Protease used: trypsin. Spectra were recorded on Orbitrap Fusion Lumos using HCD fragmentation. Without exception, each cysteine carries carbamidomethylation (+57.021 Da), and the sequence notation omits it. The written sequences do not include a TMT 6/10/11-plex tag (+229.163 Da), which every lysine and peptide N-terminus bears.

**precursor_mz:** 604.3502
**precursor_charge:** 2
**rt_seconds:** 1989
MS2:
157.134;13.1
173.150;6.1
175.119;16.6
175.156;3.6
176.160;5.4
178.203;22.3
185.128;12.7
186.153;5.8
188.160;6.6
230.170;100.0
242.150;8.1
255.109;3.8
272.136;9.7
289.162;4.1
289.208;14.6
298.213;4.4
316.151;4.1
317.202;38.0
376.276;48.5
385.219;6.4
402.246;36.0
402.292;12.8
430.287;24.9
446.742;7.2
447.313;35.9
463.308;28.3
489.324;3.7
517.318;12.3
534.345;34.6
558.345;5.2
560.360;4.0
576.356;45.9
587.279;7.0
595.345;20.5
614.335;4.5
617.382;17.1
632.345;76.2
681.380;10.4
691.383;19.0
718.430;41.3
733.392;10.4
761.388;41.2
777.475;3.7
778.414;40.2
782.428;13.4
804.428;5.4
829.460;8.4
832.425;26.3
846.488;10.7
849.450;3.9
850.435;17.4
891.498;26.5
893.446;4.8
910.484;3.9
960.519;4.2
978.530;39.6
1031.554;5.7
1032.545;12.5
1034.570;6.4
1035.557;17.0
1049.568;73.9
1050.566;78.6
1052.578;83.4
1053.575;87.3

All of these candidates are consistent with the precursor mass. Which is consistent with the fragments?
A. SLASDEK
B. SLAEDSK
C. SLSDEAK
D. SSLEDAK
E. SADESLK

Chosen: C (SLSDEAK). b and y ions matched: 6 for A, 7 for B, 12 for C, 8 for D and 4 for E.

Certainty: firm
Ions assigned: 230.170 [cleaved tag], 289.208 [a1], 316.151 [int LSD], 317.202 [b1], 376.276 [y1], 402.292 [a2], 430.287 [b2], 447.313 [y2], 489.324 [a3], 517.318 [b3], 558.345 [y3-H2O], 576.356 [y3], 595.345 [p-H2O^2+], 614.335 [b4-H2O], 632.345 [b4], 691.383 [y4], 733.392 [a5], 761.388 [b5], 778.414 [y5], 804.428 [a6], 832.425 [b6], 891.498 [y6]